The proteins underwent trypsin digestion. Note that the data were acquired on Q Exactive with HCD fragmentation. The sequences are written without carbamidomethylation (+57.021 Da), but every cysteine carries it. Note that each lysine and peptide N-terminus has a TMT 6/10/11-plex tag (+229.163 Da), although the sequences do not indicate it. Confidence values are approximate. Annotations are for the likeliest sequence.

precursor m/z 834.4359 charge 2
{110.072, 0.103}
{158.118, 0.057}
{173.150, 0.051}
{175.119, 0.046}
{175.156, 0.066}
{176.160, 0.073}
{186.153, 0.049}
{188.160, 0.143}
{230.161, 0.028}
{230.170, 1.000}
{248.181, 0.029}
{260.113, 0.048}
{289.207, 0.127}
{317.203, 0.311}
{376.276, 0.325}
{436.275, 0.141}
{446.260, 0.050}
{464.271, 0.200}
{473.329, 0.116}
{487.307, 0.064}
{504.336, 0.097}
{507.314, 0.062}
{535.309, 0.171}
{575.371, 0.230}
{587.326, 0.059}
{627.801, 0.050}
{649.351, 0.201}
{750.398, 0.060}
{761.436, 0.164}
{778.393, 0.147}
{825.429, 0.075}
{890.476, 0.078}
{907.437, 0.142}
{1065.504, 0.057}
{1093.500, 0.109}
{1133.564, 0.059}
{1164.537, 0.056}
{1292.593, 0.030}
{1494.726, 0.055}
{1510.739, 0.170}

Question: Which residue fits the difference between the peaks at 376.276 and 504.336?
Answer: For a gap of 128.060, the match is glutamine (Q), with residue mass 128.059.

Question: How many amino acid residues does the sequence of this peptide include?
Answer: A total of 11 residues.

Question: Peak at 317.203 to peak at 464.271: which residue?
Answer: Spacing 147.068 -> phenylalanine (F), residue mass 147.068.

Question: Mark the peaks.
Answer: 376.276 y1 | 504.336 y2 | 575.371 y3 | 761.436 y5 | 890.476 y6 | 1133.564 y8 | 317.203 b1 | 464.271 b2 | 535.309 b3 | 649.351 b4 | 778.393 b5 | 907.437 b6 | 1093.500 b8 | 1164.537 b9 | 1292.593 b10 | 487.307 y2-NH3 | 446.260 b2-H2O | 289.207 a1 | 436.275 a2 | 507.314 a3 | 750.398 a5 | 1065.504 a8 | 825.429 p-H2O^2+ | 230.170 intact tag

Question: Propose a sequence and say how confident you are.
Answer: SFANEEGEAQK
Probability: 99%